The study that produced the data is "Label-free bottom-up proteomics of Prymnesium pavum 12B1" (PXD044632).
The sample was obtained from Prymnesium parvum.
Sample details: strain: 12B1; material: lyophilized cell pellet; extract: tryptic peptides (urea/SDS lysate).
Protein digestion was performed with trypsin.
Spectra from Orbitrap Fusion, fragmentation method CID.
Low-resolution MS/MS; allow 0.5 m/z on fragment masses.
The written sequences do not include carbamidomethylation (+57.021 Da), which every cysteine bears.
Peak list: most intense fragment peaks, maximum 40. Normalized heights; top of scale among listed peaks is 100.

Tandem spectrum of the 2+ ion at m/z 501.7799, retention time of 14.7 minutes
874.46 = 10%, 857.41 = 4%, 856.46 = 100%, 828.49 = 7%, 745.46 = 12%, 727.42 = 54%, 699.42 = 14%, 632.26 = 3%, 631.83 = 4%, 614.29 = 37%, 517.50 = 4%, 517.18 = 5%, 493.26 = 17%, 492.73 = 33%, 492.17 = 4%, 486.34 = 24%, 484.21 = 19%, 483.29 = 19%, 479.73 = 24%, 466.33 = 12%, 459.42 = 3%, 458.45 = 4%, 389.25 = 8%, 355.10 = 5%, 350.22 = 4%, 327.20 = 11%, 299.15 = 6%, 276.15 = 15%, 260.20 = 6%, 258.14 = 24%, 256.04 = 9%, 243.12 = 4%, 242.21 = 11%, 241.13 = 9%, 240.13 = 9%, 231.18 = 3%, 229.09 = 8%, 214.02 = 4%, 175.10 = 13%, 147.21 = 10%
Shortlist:
  TRVEQLEK (prob. 99%)
Elemental formula: C42H75N13O15
Monoisotopic mass: 1001.5506 Da
Matched intensity: 62%
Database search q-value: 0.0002
Protein match: FKBP3 basic tilted helix bundle domain-containing protein (AB1Y20_006610, A0AB34J193)
Protein positions: 230-237
Organism: Prymnesium parvum
Order not shown by the fragments: T1-R2, V3-E4
Peak annotations:
147.21  y1
240.13  b2-H2O
258.14  b2
276.15  y2
389.25  y3
486.34  b4
492.73  prec-H2O++
517.18  y4
614.29  b5
699.42  a6
727.42  b6
745.46  y6
828.49  a7
856.46  b7
857.41  b7 13C